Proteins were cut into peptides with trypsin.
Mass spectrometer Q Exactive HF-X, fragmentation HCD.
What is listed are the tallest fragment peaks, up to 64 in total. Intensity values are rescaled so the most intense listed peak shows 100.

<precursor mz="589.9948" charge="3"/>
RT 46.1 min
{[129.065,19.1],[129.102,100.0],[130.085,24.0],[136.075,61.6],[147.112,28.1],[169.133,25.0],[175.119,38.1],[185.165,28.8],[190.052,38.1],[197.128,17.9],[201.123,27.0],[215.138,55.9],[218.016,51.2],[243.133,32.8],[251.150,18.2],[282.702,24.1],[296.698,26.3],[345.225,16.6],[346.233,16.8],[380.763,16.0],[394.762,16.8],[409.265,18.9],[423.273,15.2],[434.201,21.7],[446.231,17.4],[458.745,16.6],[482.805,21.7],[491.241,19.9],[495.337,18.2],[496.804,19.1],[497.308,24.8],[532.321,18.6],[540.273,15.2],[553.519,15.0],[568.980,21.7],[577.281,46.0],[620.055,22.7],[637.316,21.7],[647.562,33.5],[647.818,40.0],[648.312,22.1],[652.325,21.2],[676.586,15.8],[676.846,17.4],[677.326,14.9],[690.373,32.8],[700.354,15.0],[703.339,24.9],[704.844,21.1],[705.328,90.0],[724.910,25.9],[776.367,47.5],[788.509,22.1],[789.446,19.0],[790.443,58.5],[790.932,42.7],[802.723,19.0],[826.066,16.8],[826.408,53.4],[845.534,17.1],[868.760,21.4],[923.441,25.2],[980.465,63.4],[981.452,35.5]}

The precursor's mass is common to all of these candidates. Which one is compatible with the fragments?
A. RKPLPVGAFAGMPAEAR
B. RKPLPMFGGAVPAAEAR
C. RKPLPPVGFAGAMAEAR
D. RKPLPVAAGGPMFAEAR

Candidate C, RKPLPPVGFAGAMAEAR. How many b and y ions does each candidate match? 6 for A, 5 for B, 19 for C and 6 for D.

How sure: very strong
Assigned peaks:
| m/z | ion |
|---|---|
| 175.119 | y1 |
| 296.698 | b5²⁺ |
| 345.225 | b6²⁺ |
| 394.762 | b7²⁺ |
| 423.273 | b8²⁺ |
| 446.231 | y4 |
| 495.337 | b4 |
| 496.804 | b9²⁺ |
| 532.321 | b10²⁺ |
| 540.273 | y11²⁺ |
| 577.281 | y5 |
| 637.316 | y13²⁺ |
| 648.312 | y6 |
| 705.328 | y7 |
| 776.367 | y8 |
| 788.509 | b7 |
| 845.534 | b8 |
| 923.441 | y9 |
| 980.465 | y10 |